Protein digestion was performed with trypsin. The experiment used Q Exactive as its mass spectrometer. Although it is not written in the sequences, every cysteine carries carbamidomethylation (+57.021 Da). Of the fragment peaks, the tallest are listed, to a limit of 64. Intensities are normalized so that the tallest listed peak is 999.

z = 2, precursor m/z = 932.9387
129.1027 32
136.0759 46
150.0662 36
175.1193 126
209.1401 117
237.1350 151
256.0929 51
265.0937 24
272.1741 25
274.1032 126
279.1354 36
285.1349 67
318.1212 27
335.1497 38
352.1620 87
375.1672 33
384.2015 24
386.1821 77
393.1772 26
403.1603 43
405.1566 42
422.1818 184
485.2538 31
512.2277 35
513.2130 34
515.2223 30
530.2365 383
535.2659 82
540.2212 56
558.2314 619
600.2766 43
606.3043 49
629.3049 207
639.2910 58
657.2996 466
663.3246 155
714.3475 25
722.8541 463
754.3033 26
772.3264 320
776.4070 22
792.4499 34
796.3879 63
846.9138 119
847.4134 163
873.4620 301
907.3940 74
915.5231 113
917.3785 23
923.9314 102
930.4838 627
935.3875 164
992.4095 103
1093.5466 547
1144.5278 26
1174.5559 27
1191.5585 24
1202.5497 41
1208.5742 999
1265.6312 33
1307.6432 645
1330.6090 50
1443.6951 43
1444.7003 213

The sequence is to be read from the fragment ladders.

Precursor: m/z 932.9387; charge: 2+; neutral mass: 1863.863 Da.

We read the y series from the C-terminus, starting from water plus a proton (19.018):
y1 175.1193: +156.1015 = R
y2 335.1497: +160.0304 = C(+57.02)
y3 422.1818: +87.0321 = S
y4 535.2659: +113.0841 = L/I
y5 606.3043: +71.0384 = A
y6 663.3246: +57.0203 = G
y7 776.4070: +113.0824 = L/I
y8 873.4620: +97.0550 = P
y9 930.4838: +57.0218 = G
y10 1093.5466: +163.0628 = Y
y11 1208.5742: +115.0276 = D
y12 1307.6432: +99.0690 = V
y13 1444.7003: +137.0571 = H
Remaining mass between the last y ion and MH+: 420.17 = a gap, left open

With a proton (1.007) as the starting point, the b ladder from the N-terminus reads:
b(n) 274.1032: +273.0959 = possibly C(+57.02) + L/I, or S + W (order not shown)
b(n) 558.2314: +284.1282 = possibly F + H (order not shown)
b(n) 657.2996: +99.0682 = V
b(n) 772.3264: +115.0268 = D
b(n) 935.3875: +163.0611 = Y
b(n) 992.4095: +57.0220 = G
b(n) 1202.5497: +210.1402 = possibly L/I + P (order not shown)
b(n) 1330.6090: +128.0593 = possibly Q, or A + G (order not shown)
b(n) 1443.6951: +113.0861 = L/I
From the last b ion up to MH+ less water: 403.16 = a gap, left open

Joining the ladders at b 274.1032 and y 1444.7003: 147.07 = F

Together the steps give [gap 273.0959]FHVDYGPLGALSCR, with each open stretch written as its mass. Leu and Ile weigh the same, so both are written L.

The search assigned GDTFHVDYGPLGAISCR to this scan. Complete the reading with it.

273.0959: GDT, 273.096 by calculation
The peptide's calculated mass is 1863.857 Da.

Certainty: 0.99
Identified fragments: y11 = 1208.5742; y12 = 1307.6432; y9 = 930.4838; b5 = 558.2314; y10 = 1093.5466; b6 = 657.2996; y13(2+) = 722.8541; a5 = 530.2365; b7 = 772.3264; y8 = 873.4620; y13 = 1444.7003; a6 = 629.3049; y3 = 422.1818; b8 = 935.3875; y15(2+) 13C = 847.4134; y6 = 663.3246; int(HV) = 237.1350; b3 = 274.1032; y1 = 175.1193; y15(2+) = 846.9138; int(HV-CO) = 209.1401; b9 = 992.4095; prec-H2O(2+) = 923.9314; int(HVD) = 352.1620; y4 = 535.2659; int(TFH) = 386.1821; a8 = 907.3940; int(FH) = 285.1349; y14(2+) = 796.3879; b6-H2O = 639.2910; b5-H2O = 540.2212; b3-H2O = 256.0929; b13 = 1330.6090; y5 = 606.3043; imm. Y = 136.0759; b14 = 1443.6951; b4-H2O = 403.1603; y3-NH3 = 405.1566; b11 = 1202.5497; y2 = 335.1497; int(TFHV) = 485.2538; int(HVDY) = 515.2223; y2-NH3 = 318.1212; a11 = 1174.5559; y13-NH3(2+) = 714.3475; int(FHV) = 384.2015; b8-H2O = 917.3785; y7 = 776.4070